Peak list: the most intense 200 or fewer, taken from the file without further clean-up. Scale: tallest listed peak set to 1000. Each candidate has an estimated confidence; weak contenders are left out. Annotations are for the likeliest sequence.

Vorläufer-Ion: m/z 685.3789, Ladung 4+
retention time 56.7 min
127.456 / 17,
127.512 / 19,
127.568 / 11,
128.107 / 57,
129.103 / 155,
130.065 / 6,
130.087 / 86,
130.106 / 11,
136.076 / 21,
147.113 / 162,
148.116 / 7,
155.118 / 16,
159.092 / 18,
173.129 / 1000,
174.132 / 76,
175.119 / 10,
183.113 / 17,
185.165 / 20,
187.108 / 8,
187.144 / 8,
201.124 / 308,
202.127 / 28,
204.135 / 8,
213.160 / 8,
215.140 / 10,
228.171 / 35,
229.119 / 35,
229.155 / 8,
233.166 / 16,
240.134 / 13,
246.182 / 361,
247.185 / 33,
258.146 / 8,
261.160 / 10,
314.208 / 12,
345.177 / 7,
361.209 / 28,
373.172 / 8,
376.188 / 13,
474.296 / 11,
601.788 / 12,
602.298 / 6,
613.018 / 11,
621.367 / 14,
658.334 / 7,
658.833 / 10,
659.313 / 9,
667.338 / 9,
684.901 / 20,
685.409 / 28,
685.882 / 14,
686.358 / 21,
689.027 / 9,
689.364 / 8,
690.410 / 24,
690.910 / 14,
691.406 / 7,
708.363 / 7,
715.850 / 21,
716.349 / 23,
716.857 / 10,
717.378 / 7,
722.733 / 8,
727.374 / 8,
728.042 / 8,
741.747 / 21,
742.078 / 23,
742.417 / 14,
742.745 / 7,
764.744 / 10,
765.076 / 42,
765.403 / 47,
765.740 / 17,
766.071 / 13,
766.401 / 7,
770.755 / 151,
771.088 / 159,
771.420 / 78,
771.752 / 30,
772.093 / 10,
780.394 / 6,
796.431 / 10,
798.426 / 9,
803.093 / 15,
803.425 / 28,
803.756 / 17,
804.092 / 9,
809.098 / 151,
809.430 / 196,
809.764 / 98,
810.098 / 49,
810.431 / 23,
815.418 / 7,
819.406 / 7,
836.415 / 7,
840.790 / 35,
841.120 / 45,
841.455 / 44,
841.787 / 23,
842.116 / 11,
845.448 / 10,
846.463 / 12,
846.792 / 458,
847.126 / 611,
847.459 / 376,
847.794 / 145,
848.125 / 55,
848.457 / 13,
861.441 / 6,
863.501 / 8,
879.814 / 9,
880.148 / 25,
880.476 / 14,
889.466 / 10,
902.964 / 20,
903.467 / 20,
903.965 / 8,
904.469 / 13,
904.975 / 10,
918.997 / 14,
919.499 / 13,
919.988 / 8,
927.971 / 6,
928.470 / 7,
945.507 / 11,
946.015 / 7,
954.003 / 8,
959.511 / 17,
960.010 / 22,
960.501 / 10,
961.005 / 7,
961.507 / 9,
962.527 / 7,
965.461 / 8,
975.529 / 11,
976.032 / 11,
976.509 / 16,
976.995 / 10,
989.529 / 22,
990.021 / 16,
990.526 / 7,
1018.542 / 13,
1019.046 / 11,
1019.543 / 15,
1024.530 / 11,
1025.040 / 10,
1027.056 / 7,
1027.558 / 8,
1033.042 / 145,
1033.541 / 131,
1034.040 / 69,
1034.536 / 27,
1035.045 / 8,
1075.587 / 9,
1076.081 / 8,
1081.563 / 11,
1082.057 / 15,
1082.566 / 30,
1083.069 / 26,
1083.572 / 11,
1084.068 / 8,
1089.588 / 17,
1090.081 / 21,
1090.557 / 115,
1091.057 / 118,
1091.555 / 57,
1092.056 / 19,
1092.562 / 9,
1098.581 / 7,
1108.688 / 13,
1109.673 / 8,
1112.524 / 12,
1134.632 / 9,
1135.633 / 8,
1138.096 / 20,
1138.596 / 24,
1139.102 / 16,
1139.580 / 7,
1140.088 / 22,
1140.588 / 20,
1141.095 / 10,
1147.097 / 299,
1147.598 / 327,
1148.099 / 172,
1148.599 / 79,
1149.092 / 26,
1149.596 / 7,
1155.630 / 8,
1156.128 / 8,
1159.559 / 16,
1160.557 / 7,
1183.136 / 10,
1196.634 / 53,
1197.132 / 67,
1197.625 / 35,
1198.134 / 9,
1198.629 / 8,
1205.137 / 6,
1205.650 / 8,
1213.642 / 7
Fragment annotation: 147.113 y1, 246.182 y2, 361.209 y3, 474.296 y4, 621.367 y5, 1108.688 y9, 690.410 y11(2+), 613.018 y15(3+), 1027.056 y17(2+), 722.733 y18(3+), 741.747 y19(3+), 1155.630 y20(2+), 770.755 y20(3+), 809.098 y21(3+), 846.792 y22(3+), 879.814 y23(3+), 201.124 b2, 314.208 b3, 129.103 y1-18, 130.087 y1-17, 228.171 y2-18, 229.155 y2-17, 1018.542 y17-17(2+), 183.113 b2-18, 173.129 a2, 185.165 internal VL-28, 213.160 internal VL, 229.119 internal LD, 233.166 internal IF-28, 240.134 internal SGI-18, 258.146 internal SGI, 261.160 internal IF, 345.177 internal SGIS, 373.172 internal LDSG, 376.188 internal FLD, 130.106 y1-18 13C, 148.116 y1 13C, 174.132 a2 13C, 202.127 b2 13C, 247.185 y2 13C, 690.910 y11(2+) 13C, 691.406 y11(2+) 13C2, 742.078 y19(3+) 13C, 742.417 y19(3+) 13C2, 742.745 y19(3+) 13C3, 771.088 y20(3+) 13C, 771.420 y20(3+) 13C2, 771.752 y20(3+) 13C3, 809.430 y21(3+) 13C, 809.764 y21(3+) 13C2, 810.098 y21(3+) 13C3, 847.126 y22(3+) 13C, 847.459 y22(3+) 13C2, 847.794 y22(3+) 13C3, 880.148 y23(3+) 13C, 880.476 y23(3+) 13C2, 1019.046 y17-17(2+) 13C, 1019.543 y17-17(2+) 13C2, 1027.558 y17(2+) 13C, 1156.128 y20(2+) 13C
Best candidate: TVLDSGISEVRSDRDKFVIFLDVK
Estimated confidence: very strong
Competing matches: none found
Formula: C122H200N32O39 | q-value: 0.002 | Protein's organism: Homo sapiens | Measured neutral mass: 2737.486 Da

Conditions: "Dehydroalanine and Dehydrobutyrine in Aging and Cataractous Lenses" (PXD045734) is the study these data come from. Origin (species): Homo sapiens. The sample: material: lens fiber cells; extract: urea-insoluble fraction; lens region: outer nucleus. Protein digestion was performed with trypsin. Fragmentation was carried out by HCD, with Q Exactive as the instrument.